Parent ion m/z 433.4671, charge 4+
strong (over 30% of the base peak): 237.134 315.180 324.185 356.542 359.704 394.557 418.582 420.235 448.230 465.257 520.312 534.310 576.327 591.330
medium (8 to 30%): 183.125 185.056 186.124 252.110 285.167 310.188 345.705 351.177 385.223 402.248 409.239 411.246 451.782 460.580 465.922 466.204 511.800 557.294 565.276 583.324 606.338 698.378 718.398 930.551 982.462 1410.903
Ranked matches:
1) RAGYKAAIVHNVDSDD	99%
Modified residues: none
Molecular formula: C73H115N23O26
Monoisotopic mass: 1729.8384 Da
Error: +0.5 ppm
Explained intensity: 70%
Backbone bonds with an ion: 9 of 15
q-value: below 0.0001
From protein: E3 ubiquitin-protein ligase RNF13 (Rnf13, O54965)
Measured neutral mass: 1729.839 Da
Identified fragments:
m/z 534.310: b_10++
m/z 448.230: b_4
m/z 394.557: b_11+++
m/z 576.327: b_5
m/z 420.235: a_4
m/z 315.180: b_6-H2O++
m/z 324.185: b_6++
m/z 237.134: int(VH)
m/z 359.704: b_7++
m/z 356.542: b_10+++
m/z 591.330: b_11++
m/z 466.204: int(HNVD)
m/z 351.177: int(VHN)
m/z 285.167: b_3
m/z 252.110: int(HN)
m/z 718.398: b_7
m/z 465.922: b_13+++
m/z 930.551: b_9
m/z 698.378: b_13++

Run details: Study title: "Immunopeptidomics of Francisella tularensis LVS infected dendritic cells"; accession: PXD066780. The spectra come from peptides that were not subjected to protease digestion. The spectra were recorded on Q Exactive.